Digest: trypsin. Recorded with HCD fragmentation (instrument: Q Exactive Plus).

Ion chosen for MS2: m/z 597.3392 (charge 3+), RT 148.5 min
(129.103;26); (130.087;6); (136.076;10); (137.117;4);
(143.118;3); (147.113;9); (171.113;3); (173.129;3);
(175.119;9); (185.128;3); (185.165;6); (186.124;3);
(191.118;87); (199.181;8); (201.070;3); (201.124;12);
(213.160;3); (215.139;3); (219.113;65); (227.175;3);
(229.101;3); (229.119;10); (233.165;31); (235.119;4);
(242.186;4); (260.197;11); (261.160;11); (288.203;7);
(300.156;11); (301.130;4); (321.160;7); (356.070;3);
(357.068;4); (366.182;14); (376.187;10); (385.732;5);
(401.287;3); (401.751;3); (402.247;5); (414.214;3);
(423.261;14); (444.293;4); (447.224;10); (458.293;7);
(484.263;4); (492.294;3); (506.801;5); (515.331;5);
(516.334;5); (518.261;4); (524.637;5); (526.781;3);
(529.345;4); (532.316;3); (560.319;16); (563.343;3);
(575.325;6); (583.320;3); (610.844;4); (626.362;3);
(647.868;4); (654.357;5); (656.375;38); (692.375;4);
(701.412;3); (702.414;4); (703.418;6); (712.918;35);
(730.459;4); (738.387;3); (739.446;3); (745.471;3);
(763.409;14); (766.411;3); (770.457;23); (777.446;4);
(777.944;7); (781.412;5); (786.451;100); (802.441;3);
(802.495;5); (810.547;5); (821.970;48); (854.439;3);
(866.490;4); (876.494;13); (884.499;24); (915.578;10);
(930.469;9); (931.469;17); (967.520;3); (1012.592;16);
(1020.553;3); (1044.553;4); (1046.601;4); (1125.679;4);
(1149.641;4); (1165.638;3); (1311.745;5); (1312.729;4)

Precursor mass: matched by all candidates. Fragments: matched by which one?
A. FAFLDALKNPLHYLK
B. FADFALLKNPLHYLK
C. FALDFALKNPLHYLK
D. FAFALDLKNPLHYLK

Answer: A
Matching the b and y ions to the spectrum gives 19 for A, 15 for B, 16 for C and 17 for D.

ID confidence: 0.99
Peak labels: 129.103: y1-H2O | 130.087: y1-NH3 | 136.076: imm. Y | 147.113: y1 | 185.128: internal AL | 191.118: a2 | 201.124: internal LD-CO | 219.113: b2 | 229.119: internal LD | 233.165: internal FL-CO | 242.186: y2-H2O | 260.197: y2 | 261.160: internal FL | 300.156: internal LDA | 301.130: internal HY | 366.182: b3 | 376.187: internal FLD | 385.732: y6++ | 414.214: internal LHY | 423.261: y3 | 447.224: internal AFLD | 506.801: y8++ | 524.637: y13+++ | 560.319: y4 | 563.343: y9++ | 647.868: y11-NH3++ | 656.375: y11++ | 712.918: y12++ | 770.457: y6 | 777.446: y13-H2O++ | 777.944: y13-NH3++ | 786.451: y13++ | 821.970: y14++ | 884.499: y7 | 1012.592: y8 | 1020.553: b9 | 1125.679: y9 | 1311.745: y11